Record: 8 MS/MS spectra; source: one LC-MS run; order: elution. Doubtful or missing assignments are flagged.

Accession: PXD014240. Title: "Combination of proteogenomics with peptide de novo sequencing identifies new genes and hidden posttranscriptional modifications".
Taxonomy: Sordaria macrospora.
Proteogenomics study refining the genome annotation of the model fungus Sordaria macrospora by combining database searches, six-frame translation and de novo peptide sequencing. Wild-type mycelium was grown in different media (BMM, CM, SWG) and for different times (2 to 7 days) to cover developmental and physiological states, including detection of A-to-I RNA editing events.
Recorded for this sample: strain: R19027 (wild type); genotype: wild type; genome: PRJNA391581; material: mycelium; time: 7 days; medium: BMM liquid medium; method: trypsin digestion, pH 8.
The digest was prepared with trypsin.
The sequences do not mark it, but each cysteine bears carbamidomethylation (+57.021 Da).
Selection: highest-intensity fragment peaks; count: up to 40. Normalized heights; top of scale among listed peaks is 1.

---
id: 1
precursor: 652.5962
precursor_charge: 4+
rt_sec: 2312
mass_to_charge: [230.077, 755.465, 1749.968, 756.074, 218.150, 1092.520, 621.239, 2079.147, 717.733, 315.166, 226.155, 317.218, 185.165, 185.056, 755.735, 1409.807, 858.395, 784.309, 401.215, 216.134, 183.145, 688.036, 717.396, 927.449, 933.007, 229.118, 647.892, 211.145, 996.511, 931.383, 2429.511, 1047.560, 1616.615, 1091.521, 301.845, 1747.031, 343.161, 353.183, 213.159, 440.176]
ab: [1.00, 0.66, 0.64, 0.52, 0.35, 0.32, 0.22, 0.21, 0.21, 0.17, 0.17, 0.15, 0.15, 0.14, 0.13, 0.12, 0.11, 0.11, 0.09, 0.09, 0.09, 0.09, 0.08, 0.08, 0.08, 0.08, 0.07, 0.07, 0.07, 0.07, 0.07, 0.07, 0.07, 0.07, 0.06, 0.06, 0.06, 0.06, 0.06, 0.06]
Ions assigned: 185.165 internal-LV-CO, 211.145 internal-PL, 213.159 internal-LV, 216.134 internal-SK, 218.150 y2+, 226.155 internal-PK, 229.118 internal-LD, 230.077 b3+, 315.166 a4+, 317.218 y3+, 343.161 b4+, 401.215 internal-ASKN, 440.176 b5-H2O+, 647.892 y13++, 717.396 y21+++, 717.733 y21+++ iso1, 755.465 y7+, 755.735 y22+++, 858.395 b9+, 1409.807 y14+, 1749.968 y17+, 2079.147 y20+
Peptide call: DGGLDASKNPN[+0.9840]KDLGSGPKPLVEVAK
Match probability: 75%
Other possibilities: DGGLDASKN[+0.9840]PNKDLGSGPKPLVEVAK - 5%
These differ only in where the modification sits.

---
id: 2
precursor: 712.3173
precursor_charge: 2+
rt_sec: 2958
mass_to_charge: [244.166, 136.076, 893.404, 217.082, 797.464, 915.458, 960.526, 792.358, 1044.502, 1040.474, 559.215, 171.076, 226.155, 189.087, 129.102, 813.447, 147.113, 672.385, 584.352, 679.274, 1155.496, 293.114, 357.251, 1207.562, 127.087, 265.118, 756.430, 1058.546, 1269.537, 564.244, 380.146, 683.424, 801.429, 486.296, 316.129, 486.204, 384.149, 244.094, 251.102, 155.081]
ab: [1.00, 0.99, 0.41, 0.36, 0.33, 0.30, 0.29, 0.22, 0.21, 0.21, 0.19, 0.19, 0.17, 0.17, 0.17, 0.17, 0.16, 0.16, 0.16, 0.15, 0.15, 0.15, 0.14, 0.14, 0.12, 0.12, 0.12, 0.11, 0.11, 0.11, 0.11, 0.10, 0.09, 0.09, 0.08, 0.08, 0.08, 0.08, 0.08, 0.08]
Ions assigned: 129.102 y1-H2O+, 136.076 Imm-Y, 147.113 y1+, 189.087 a2+, 217.082 b2+, 226.155 y2-H2O+, 244.094 internal-EN, 244.166 y2+, 265.118 internal-YE-CO, 293.114 internal-YE, 316.129 internal-EW, 357.251 y3+, 380.146 b3+, 486.296 y4+, 559.215 internal-ENEW, 915.458 y7+, 1044.502 y8+, 1207.562 y9+
Peptide call: TDYENEWEIPK
Match probability: 90%

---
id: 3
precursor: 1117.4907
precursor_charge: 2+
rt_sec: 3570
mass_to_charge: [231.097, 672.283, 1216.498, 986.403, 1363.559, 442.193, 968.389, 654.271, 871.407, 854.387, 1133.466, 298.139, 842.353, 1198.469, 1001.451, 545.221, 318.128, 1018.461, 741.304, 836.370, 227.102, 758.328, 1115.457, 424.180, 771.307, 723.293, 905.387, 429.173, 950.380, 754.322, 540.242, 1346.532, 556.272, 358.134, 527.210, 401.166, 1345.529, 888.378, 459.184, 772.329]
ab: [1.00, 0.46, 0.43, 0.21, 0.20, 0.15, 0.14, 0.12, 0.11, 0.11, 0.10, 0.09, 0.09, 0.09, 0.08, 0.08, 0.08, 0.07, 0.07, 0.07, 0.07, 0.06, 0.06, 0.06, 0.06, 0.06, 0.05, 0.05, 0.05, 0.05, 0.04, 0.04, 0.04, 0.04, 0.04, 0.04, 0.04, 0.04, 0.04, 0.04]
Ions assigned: 227.102 internal-PE, 231.097 y2+, 298.139 internal-PEA, 318.128 y3+, 358.134 internal-NQD, 401.166 internal-PTSD, 429.173 internal-ANQD, 442.193 internal-PEAGS, 459.184 internal-NQDT, 545.221 internal-PTSDGS, 556.272 b5+, 654.271 b6-NH3+, 672.283 y7+, 741.304 y8-H2O+, 854.387 b8-NH3+, 871.407 b8+, 1001.451 b9-NH3+, 1216.498 y13+, 1363.559 y14+
Peptide call: IEANQDTVFPTSDGSPEAGSPD
Match probability: 90%

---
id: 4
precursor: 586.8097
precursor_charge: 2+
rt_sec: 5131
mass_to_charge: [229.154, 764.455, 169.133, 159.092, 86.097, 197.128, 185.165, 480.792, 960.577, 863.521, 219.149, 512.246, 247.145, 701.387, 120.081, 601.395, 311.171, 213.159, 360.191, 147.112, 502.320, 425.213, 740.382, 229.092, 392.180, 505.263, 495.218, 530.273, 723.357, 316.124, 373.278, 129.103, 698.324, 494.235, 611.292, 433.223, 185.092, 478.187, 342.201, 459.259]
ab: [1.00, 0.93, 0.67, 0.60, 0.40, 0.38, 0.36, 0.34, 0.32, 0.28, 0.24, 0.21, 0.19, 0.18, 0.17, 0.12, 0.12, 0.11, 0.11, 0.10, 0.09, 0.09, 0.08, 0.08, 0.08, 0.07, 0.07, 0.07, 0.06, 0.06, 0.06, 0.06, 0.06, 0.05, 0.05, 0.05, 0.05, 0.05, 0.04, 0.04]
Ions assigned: 86.097 Imm-L/I, 120.081 Imm-F, 159.092 Imm-W, 219.149 a2+, 229.154 y2+, 247.145 b2+, 311.171 internal-PVN, 316.124 internal-NNS, 425.213 internal-PVNN, 433.223 b3+, 512.246 internal-PVNNS, 530.273 b4+, 723.357 y7-NH3+, 740.382 y7+
Peptide call: VFWPVNNSPL
Match probability: 50%

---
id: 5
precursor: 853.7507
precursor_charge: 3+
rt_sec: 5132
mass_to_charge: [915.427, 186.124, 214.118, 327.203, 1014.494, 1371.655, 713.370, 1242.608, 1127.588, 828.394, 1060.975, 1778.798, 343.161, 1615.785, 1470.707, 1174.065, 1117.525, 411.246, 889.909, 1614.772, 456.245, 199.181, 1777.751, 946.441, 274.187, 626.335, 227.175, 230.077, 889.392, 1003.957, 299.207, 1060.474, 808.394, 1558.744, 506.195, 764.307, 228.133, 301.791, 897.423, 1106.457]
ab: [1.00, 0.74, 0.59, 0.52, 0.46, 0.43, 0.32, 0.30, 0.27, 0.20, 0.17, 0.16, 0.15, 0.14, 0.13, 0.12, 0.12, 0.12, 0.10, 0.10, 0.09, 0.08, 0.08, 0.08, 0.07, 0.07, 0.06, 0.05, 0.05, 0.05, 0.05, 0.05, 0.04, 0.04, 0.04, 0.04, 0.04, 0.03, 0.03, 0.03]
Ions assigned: 186.124 a2+, 199.181 internal-LL-CO, 214.118 b2+, 227.175 internal-LL, 228.133 internal-LN, 230.077 internal-ND, 274.187 y2+, 299.207 a3+, 327.203 b3+, 343.161 internal-LND, 411.246 y3+, 456.245 internal-LLND, 626.335 y5+, 713.370 y6+, 828.394 y7+, 897.423 y8-H2O+, 915.427 y8+, 1014.494 y9+, 1060.474 y19++, 1127.588 y10+, 1242.608 y11+, 1371.655 y12+, 1470.707 y13+, 1614.772 y15+, 1615.785 y15+ iso1
Peptide call: NVLLNDIM[+31.9898]GSVEDLVSDSSQHVR
Match probability: 90%

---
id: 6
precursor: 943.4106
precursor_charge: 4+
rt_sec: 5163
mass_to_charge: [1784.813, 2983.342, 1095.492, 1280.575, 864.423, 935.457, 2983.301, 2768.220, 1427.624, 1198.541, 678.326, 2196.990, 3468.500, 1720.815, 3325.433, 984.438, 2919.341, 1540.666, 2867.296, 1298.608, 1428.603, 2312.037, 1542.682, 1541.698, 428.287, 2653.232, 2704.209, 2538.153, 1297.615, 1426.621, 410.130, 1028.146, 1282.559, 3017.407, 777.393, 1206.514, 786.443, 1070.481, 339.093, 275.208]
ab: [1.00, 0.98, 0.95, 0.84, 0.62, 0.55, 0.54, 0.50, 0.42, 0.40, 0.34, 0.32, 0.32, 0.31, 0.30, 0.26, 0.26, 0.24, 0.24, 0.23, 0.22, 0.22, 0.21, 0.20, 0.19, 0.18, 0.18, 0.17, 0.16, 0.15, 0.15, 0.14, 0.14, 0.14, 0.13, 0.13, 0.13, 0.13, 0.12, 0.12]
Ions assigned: 275.208 y2+, 678.326 y5+, 777.393 y6+, 864.423 y7+, 935.457 y8+, 1095.492 y9+, 1206.514 y10-NH3+, 1280.575 y11+, 1427.624 y12+, 1540.666 y13+, 1720.815 y15-CH4SO+, 1784.813 y15+, 2196.990 y18+, 2312.037 y19+, 2538.153 y21+, 2653.232 y22+, 2768.220 y23+, 2867.296 y24+, 3017.407 y26-CH4SO+, 3325.433 y28+
Peptide call: ADN[+0.9840]GSDEVDVDDLLDHFQPFLM[+15.9949]GQCASVCNEKK
Match probability: 80%
Other possibilities: ADNGSDEVDVDDLLDHFQ[+0.9840]PFLM[+15.9949]GQCASVCNEKK - 5%

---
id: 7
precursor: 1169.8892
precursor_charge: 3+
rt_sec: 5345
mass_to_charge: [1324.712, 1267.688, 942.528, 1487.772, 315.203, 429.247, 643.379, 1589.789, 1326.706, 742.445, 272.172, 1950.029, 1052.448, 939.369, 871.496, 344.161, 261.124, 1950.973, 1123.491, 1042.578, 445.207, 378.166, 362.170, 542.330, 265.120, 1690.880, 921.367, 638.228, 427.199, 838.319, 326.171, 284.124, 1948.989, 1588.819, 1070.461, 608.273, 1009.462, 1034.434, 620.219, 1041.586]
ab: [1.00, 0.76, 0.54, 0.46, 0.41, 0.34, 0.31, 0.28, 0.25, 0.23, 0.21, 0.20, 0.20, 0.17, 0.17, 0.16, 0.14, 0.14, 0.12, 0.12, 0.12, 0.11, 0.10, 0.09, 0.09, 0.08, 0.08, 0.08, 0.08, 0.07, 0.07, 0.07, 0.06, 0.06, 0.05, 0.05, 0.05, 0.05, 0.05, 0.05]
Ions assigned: 261.124 internal-PY, 265.120 b2+, 284.124 internal-GPE, 315.203 y3+, 326.171 internal-PEV, 344.161 internal-PYT-H2O, 362.170 internal-PYT, 429.247 y4+, 542.330 y5+, 620.219 b5-H2O+, 638.228 b5+, 643.379 y6+, 742.445 y7+, 838.319 b7-H2O+, 871.496 y8+, 939.369 b8-H2O+, 942.528 y9+, 1041.586 y10+, 1052.448 b9-H2O+, 1070.461 b9+, 1123.491 b10-H2O+, 1267.688 y12+, 1324.712 y13+, 1487.772 y14+, 1588.819 y15+
Peptide call: TYEDEFATLAGDSSAPYTTYGPEVAEVTINPAK
Match probability: 90%

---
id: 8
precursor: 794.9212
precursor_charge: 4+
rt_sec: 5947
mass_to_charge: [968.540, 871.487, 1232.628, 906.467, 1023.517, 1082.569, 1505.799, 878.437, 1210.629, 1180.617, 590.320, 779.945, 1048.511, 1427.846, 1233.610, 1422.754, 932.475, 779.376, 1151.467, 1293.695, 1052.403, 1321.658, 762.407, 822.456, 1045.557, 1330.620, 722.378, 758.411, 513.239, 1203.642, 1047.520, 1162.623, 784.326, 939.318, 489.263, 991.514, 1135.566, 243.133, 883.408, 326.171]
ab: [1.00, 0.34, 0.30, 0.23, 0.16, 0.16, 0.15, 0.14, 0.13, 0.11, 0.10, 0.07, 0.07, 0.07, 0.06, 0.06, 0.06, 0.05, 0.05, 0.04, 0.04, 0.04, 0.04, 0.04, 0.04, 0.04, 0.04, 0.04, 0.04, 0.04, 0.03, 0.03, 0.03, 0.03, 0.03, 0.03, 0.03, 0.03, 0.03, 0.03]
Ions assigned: 243.133 internal-IE, 489.263 y5+, 590.320 y6+, 871.487 y9+, 968.540 y10+, 1082.569 y11+, 1210.629 y13+, 1321.658 y14-NH3+
Peptide call: AMPTFLILHN[+0.9840]GSVIETIQGANPPALTGAVDK
Match probability: 55%
Other possibilities: AMPTFLILHNGSVIETIQ[+0.9840]GANPPALTGAVDK - 5%